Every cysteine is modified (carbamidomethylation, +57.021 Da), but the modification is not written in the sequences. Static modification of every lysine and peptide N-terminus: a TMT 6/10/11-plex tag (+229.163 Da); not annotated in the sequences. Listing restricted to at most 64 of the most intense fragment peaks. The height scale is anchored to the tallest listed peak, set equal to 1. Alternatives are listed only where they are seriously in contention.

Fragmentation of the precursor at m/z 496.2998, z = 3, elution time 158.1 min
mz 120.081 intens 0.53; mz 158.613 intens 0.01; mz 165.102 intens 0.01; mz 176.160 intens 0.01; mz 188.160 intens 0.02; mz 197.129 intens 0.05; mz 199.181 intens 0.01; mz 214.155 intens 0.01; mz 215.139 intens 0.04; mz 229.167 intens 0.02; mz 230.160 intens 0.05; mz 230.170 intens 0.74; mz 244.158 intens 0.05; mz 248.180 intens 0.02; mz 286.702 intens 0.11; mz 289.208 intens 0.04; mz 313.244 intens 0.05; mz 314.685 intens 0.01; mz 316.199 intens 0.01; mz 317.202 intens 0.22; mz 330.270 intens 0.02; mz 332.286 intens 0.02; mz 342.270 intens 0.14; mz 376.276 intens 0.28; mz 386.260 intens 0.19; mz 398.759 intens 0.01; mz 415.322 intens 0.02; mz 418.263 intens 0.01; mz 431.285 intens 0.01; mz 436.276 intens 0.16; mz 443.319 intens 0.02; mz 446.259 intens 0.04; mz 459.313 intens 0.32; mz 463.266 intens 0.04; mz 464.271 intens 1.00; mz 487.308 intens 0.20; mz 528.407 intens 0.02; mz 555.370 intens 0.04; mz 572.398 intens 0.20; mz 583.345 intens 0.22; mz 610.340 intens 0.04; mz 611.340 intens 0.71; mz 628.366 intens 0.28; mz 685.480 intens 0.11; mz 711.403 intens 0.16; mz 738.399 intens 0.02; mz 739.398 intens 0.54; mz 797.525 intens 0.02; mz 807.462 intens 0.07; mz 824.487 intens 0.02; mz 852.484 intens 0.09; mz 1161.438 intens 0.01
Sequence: no confident match

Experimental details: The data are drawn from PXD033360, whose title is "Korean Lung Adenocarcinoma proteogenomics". The sample is from Homo sapiens. Recorded for this sample: material: lung tissue; clinical group: never-smoker lung adenocarcinoma without EGFR or ALK alteration; extract: tryptic peptides, high-pH reversed-phase fraction, global proteome; fraction: 17. Digestion of the proteins employed trypsin. Spectra from Q Exactive, fragmentation method HCD.